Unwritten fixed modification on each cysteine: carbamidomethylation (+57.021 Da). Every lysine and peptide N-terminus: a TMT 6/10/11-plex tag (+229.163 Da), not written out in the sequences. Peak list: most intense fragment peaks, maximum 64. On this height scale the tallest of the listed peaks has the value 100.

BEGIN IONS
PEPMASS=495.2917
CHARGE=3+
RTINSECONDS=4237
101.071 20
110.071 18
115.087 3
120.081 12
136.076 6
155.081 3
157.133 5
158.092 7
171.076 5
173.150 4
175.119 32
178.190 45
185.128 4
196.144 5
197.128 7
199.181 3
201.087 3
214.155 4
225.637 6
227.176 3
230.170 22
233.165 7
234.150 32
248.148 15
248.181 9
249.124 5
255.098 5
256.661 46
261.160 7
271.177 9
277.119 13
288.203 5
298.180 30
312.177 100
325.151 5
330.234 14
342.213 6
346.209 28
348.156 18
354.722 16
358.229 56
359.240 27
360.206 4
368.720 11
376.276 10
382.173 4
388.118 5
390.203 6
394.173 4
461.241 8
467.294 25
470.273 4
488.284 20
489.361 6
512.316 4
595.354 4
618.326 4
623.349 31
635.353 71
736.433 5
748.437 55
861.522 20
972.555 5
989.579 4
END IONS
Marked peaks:
mz,ion
101.071,Q immonium
110.071,H immonium
120.081,F immonium
157.133,int(AI-CO)
158.092,y1-NH3
175.119,y1
185.128,int(AI)
199.181,int(II-CO)
201.087,int(EA)
227.176,int(II)
230.170,intact tag
233.165,int(IF-CO)
248.148,b2²⁺
249.124,int(FE-CO)
261.160,int(IF)
271.177,y2-NH3
277.119,int(FE)
288.203,y2
312.177,b3²⁺
330.234,a1
342.213,y3-NH3
348.156,int(FEA)
358.229,b1
359.240,y3
360.206,b4-NH3²⁺
368.720,b4²⁺
390.203,int(IFE)
461.241,int(IFEA)
467.294,a2
470.273,y4-H2O
488.284,y4
595.354,a3
618.326,y5-NH3
623.349,b3
635.353,y5
736.433,b4
748.437,y6
861.522,y7
972.555,y8-NH3
989.579,y8
Peptide call: QHQIIFEAIR
Confidence: very strong, 99%
Mods: only the fixed ones
Molecular formula: C65[13C]4H111N18[15N]O17
Source protein: MAM domain-containing protein 2 (MAMDC2, Q7Z304)

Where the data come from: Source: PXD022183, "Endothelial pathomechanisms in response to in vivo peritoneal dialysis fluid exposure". Origin (species): Homo sapiens. Proteolysis was carried out with trypsin. Instrument: Q Exactive (fragmentation by HCD).